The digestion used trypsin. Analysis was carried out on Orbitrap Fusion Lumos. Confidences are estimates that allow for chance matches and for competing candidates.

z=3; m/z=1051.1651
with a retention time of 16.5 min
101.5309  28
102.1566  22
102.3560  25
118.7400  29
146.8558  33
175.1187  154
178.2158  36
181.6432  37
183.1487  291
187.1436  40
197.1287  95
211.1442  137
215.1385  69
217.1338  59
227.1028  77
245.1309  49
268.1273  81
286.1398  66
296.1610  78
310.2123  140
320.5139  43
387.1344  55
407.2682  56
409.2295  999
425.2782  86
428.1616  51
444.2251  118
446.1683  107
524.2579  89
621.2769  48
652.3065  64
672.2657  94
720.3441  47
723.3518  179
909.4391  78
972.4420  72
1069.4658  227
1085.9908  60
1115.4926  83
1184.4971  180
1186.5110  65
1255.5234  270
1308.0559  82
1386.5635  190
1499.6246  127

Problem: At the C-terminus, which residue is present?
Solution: Arginine, i.e. R.

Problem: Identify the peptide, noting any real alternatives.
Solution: LTLPIPSTC(+57.02)PEPFAQLMADC(+57.02)WAQDPHR
Conf.: confident

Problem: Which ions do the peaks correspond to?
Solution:
175.12	y1
183.15	LP-CO internal
187.14	a2
197.13	b2-H2O
211.14	LP internal
215.14	b2
227.10	PE internal
245.13	LM internal
268.13	PST-H2O internal
286.14	PST internal
310.21	b3-H2O
387.13	C(+57.02)PE internal
407.27	b4-H2O
409.23	y3
425.28	b4
444.23	PFAQ internal
446.17	PSTC(+57.02) internal
524.26	y4
652.31	y5
672.27	PSTC(+57.02)PE internal
723.35	y6
909.44	y7
1069.47	y8
1184.50	y9
1255.52	y10
1386.56	y11
1499.62	y12

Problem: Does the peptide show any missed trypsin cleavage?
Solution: There are none.